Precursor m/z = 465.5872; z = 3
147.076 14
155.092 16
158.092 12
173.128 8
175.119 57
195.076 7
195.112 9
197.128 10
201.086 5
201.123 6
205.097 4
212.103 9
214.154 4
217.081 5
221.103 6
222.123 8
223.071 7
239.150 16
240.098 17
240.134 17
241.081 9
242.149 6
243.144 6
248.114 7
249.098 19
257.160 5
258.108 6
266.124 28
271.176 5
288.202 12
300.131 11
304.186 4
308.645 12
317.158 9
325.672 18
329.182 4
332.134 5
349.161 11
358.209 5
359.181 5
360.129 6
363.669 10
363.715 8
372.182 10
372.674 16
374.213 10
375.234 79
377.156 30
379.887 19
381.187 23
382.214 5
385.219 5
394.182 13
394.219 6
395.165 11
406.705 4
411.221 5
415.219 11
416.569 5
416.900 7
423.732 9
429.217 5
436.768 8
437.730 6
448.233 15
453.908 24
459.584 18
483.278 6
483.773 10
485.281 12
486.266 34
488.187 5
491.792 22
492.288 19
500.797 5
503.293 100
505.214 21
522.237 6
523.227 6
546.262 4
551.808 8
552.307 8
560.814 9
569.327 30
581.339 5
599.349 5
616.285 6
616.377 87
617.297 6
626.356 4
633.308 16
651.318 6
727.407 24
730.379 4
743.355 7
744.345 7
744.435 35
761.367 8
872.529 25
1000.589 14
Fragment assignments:
503.293 y4
616.377 y5
375.234 y3
175.119 y1
744.435 y6
486.266 y4-NH3
569.327 y9++
377.156 b3-H2O
266.124 int(QH)
872.529 y7
727.407 y6-NH3
381.187 b6-H2O++
491.792 y8-H2O++
505.214 b4-H2O
492.288 y8-NH3++
379.887 y9+++
459.584 precursor-H2O+++
240.098 b2-H2O
633.308 b5-H2O
1000.589 y8
394.182 int(QHQ)
485.281 y4-H2O
158.092 y1-NH3
288.202 y2
395.165 b3
241.081 b2-NH3
560.814 y9-NH3++
317.158 b5-H2O++
761.367 b6-H2O
436.768 y7++
173.128 int(SL-CO)
363.715 y6-H2O++
394.219 int(HQK)
201.123 int(SL)
437.730 b7-H2O++
242.149 int(QL)
243.144 y4-H2O++
523.227 b4
258.108 b2
651.318 b5
271.176 y2-NH3
385.219 int(QKQ)
358.209 y3-NH3
599.349 y5-NH3
500.797 y8++
257.160 int(QK)
214.154 int(QL-CO)
329.182 int(LQS)
Leading candidate: EQHQKQLQSLR, 99%
Modified residues: none; Chemical formula: C58H99N21O19; Monoisotopic mass: 1393.7426 Da; Mass error: -2.0 ppm; Bond coverage: 9 of 10; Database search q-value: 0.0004; From protein: Kinesin heavy chain (P21613); Location: 708-718; Neutral mass: 1393.740 Da; Order taken from the database: E1-Q2

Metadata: The study's record names Homo sapiens and Doryteuthis pealeii. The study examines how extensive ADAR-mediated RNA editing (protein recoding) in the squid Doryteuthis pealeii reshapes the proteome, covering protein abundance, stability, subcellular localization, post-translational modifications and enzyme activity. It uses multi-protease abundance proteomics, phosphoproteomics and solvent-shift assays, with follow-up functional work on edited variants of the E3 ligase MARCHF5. The digest was prepared with trypsin. Acquired on Orbitrap Exploris 480 with HCD.